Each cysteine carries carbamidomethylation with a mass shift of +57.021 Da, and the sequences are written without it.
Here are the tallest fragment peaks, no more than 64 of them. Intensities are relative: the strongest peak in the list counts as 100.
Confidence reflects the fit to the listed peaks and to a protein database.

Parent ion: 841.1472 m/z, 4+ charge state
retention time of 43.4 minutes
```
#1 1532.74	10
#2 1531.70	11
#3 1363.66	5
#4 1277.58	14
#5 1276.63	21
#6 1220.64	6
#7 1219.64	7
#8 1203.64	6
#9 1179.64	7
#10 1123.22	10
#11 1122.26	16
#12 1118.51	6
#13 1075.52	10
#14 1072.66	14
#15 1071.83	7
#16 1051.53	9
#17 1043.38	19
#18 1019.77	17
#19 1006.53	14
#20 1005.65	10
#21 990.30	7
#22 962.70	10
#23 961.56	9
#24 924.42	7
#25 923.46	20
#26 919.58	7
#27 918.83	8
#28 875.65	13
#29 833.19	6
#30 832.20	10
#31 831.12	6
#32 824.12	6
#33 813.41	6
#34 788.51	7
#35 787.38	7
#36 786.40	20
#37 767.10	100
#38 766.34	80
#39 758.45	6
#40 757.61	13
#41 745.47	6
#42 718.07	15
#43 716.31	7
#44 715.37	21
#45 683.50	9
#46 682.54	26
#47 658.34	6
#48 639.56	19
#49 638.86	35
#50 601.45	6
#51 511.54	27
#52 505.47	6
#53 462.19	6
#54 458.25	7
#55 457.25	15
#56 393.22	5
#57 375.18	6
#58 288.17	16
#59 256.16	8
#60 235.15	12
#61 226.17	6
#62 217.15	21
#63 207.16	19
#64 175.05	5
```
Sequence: FSASSTLSSHITMSSSAFPASPKQHAGSNPGQR picked at isotope +1 - 35%; or something unlisted - 65%
Ion assignments: 766.34 is y15++, 638.86 is y12++, 682.54 is y13++, 1276.63 is y12, 217.15 is b2-H2O, 715.37 is y7, 923.46 is y9, 786.40 is y8, 207.16 is a2, 288.17 is b3-H2O, 1122.26 is y22++, 718.07 is y14++, 457.25 is y4, 1277.58 is y12 iso1, 875.65 is y17++, 235.15 is b2, 1531.70 is y15, 1532.74 is y15 iso1, 962.70 is y19++, 1051.53 is y10, 918.83 is y18++, 924.42 is y9 iso1, 716.31 is y7 iso1, 787.38 is y8 iso1, 1179.64 is y11, 1118.51 is b11, 658.34 is y6, 375.18 is b4-H2O, 393.22 is b4, 175.05 is y1, 1363.66 is y13

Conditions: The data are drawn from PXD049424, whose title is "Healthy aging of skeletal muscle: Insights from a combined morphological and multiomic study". Organism of origin: Homo sapiens. Recorded for this sample: material: skeletal muscle biopsy; clinical group: healthy (no neuromuscular disorder); extract: whole tissue protein lysate, tryptic digest. The digesting enzyme was trypsin. The measurements used Orbitrap Fusion Lumos as the mass spectrometer and HCD for fragmentation. Fragment tolerance: 0.5 m/z.